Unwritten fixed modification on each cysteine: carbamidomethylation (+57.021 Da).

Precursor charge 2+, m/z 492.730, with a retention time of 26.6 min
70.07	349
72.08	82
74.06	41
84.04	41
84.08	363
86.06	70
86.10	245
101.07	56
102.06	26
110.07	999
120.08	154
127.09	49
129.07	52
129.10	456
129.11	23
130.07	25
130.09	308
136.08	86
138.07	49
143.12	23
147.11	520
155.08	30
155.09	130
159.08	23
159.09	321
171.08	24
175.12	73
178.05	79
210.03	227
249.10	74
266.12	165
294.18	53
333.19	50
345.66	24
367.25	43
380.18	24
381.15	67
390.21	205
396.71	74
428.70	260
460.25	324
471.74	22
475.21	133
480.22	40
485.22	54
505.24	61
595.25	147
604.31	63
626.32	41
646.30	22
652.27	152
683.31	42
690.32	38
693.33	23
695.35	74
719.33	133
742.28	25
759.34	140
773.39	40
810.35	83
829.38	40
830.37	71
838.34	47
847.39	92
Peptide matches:
  HQDVDGWK - 99%
Modified residues: none
Elemental formula: C43H61N13O14
Monoisotopic mass: 983.4461 Da
Share of listed intensity explained: 59%
Species: Homo sapiens
Identified fragments:
m/z 72.08: immonium V
m/z 84.04: immonium Q-NH3
m/z 84.08: immonium K-NH3
m/z 101.07: immonium Q
m/z 110.07: immonium H
m/z 129.10: y1-H2O
m/z 130.09: y1-NH3
m/z 147.11: y1
m/z 159.09: immonium W
m/z 249.10: b2-NH3
m/z 266.12: b2
m/z 333.19: y2
m/z 381.15: b3
m/z 390.21: y3
m/z 480.22: b4
m/z 505.24: y4
m/z 595.25: b5
m/z 604.31: y5
m/z 652.27: b6
m/z 719.33: y6
m/z 810.35: a7
m/z 829.38: y7-H2O
m/z 830.37: y7-NH3
m/z 838.34: b7
m/z 847.39: y7

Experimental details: This one is from Homo sapiens. Conditions of this sample: material: lung tissue; clinical group: adjacent non-malignant lung tissue; method: nanoLC-MS/MS, Q Exactive Plus, data-dependent, label-free. How were the ions fragmented? By HCD.